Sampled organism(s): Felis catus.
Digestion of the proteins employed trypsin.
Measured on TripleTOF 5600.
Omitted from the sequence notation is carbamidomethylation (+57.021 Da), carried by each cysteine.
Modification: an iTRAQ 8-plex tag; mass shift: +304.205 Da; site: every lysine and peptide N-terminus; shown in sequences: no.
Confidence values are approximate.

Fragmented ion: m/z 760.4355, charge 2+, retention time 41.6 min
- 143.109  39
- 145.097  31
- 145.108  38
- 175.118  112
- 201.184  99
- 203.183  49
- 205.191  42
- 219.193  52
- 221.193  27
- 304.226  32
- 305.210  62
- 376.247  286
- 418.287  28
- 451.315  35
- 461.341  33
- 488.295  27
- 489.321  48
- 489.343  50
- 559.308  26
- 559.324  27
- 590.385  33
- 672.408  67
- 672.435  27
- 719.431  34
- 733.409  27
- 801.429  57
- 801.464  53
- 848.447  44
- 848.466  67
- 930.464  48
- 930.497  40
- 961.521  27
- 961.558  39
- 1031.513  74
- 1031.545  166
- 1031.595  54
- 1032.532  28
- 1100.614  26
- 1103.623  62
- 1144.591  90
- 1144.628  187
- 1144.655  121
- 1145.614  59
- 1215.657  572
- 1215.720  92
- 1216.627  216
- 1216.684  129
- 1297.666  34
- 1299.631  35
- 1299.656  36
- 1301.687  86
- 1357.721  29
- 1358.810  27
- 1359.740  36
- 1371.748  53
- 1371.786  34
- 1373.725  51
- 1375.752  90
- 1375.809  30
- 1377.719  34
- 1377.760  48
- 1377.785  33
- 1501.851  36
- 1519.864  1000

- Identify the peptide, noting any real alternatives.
  - ALTEELAALER (prob. 99%)

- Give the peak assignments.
  m/z 1519.864: precursor
m/z 376.247: b1
m/z 1144.628: y10
m/z 1031.545: y9
m/z 175.118: y1
m/z 672.408: y6
m/z 848.466: b5
m/z 1103.623: b8
m/z 489.343: b2
m/z 930.497: y8
m/z 961.558: b6
m/z 719.431: b4
m/z 590.385: b3
m/z 461.341: a2
m/z 559.324: y5

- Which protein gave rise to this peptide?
  Estradiol 17-beta-dehydrogenase 11 (HSD17B11, A0ABI7YRL8), residues 198 to 208.

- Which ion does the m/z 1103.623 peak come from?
  The annotation at m/z 1103.623 is b8, which stands for the first 8 residues (ALTEELAA), charge 1+.

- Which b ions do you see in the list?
  b1, b2, b3, b4, b5, b6 and b8.